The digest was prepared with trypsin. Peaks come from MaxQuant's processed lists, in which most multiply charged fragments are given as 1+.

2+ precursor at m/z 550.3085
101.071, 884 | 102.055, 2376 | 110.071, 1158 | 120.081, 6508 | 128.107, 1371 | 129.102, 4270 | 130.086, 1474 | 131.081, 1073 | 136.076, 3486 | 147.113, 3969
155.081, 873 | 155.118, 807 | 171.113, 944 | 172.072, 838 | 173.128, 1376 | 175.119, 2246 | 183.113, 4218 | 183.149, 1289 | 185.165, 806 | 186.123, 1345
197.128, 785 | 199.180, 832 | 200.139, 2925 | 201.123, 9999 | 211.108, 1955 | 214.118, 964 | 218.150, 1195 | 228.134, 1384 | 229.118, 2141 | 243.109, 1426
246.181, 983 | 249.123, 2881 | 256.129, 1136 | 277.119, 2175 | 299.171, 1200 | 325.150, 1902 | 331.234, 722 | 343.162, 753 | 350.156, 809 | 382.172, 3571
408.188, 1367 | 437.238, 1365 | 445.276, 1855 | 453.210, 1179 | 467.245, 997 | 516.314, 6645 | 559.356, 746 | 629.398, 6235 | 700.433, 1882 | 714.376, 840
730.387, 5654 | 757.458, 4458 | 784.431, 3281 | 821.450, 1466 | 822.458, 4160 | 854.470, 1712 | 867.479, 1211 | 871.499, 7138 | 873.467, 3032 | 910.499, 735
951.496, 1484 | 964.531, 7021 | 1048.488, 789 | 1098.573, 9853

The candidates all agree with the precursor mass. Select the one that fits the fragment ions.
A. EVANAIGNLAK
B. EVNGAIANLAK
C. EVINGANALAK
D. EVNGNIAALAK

B, which is EVNGAIANLAK. The b and y ions that match come to 6 for A, 11 for B, 6 for C and 8 for D.

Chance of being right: 99%
Labelled peaks: 102.06: a1, 129.10: y1-H2O, 130.09: y1-NH3, 147.11: y1, 200.14: y2-H2O, 201.12: a2, 211.11: b2-H2O, 218.15: y2, 229.12: b2, 243.11: int(NGA), 299.17: int(IAN), 325.15: b3-H2O, 331.23: y3, 343.16: b3, 382.17: b4-H2O, 445.28: y4, 453.21: b5-H2O, 516.31: y5, 629.40: y6, 700.43: y7, 757.46: y8, 854.47: y9-NH3, 871.50: y9